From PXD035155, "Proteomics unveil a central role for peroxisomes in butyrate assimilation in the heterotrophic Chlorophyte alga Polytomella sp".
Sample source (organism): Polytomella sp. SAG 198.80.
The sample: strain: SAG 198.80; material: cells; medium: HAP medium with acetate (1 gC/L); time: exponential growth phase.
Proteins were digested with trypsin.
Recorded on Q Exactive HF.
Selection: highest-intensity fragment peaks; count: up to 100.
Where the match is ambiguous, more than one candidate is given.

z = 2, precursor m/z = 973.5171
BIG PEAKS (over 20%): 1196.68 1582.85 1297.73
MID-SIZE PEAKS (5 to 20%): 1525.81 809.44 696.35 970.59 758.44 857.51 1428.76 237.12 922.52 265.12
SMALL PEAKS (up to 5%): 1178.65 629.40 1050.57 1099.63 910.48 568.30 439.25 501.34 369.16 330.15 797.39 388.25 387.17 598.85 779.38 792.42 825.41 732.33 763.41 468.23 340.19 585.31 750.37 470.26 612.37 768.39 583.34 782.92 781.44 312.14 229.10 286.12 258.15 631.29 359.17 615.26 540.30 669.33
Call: TYVGPMTPELVEQILQK [0.99]
Mods: none
Molecular formula: C88H144N20O27S
Matched intensity: 82%
Observed mass: 1945.020 Da
Stretches of unproven order: T1-Y2, L15-K17
Peak labels: internal PM at 229.10; a2 at 237.12; y2-NH3 at 258.15; b2 at 265.12; internal GPM at 286.12; internal PMT-H2O at 312.14; internal PMT at 330.15; internal PEL at 340.19; internal GPMT at 387.17; y3 at 388.25; internal PELV at 439.25; internal LVEQ at 470.26; y4 at 501.34; internal PELVE at 568.30; y10^2 at 598.85; y5-NH3 at 612.37; y5 at 629.40; b6-H2O at 631.29; internal PELVEQ at 696.35; b7-H2O at 732.33; y6 at 758.44; y13^2 at 763.41; y14-H2O^2 at 782.92; y7 at 857.51; y8 at 970.59; y9 at 1099.63; y10 at 1196.68; y11 at 1297.73; y12 at 1428.76; y13 at 1525.81; y14 at 1582.85